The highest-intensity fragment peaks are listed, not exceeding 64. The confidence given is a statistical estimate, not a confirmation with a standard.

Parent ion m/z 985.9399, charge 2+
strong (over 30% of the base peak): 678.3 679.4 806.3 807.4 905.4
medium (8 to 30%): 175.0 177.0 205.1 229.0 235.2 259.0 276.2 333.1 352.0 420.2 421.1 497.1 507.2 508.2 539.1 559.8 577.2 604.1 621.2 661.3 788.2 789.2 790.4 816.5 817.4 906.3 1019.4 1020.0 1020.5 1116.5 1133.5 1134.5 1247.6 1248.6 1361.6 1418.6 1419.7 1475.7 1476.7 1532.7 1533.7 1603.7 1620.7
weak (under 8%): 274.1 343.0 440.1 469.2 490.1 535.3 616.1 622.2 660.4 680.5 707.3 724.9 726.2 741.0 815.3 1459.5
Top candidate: FGFSGGGNNNNVQGNSSGTR
How sure: 99%
Could also be: none found
Calculated mass: 1969.8627 Da | Error: +1.3 ppm | Matched intensity: 73% | Backbone bonds with an ion: 18 of 19 | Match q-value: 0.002 | Neutral mass: 1969.865 Da | Specificity: one end was not made by the enzyme
Ion assignments: 806.3 y8, 678.3 y7, 807.4 y8 isotope, 905.4 y9, 679.4 y7 isotope, 507.2 y5, 1247.6 y12, 1533.7 b16-H2O, 621.2 y6, 420.2 y4, 1532.7 y16, 205.1 b2, 1133.5 y11, 175.0 y1, 906.3 y9 isotope, 1019.4 y10, 1248.6 y12 isotope, 1475.7 y15, 1620.7 b17-H2O, 1134.5 y11 isotope, 661.3 y7-NH3, 333.1 y3, 177.0 a2, 1419.7 y14 isotope, 1418.6 y14, 276.2 y2, 259.0 y2-NH3, 1476.7 y15 isotope, 1116.5 y11-NH3, 352.0 b3, 1361.6 y13, 622.2 y6 isotope, 535.3 b6-H2O, 707.3 b8-NH3, 490.1 y5-NH3, 660.4 y7-H2O

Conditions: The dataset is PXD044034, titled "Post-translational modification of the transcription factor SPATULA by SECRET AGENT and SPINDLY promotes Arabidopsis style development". The biological source of the sample is Arabidopsis thaliana. Sample details: material: inflorescence. Protease used: trypsin. Fragmentation was carried out by HCD, with Orbitrap Fusion as the instrument. Fragment masses are of low resolution, good to about 0.5 m/z.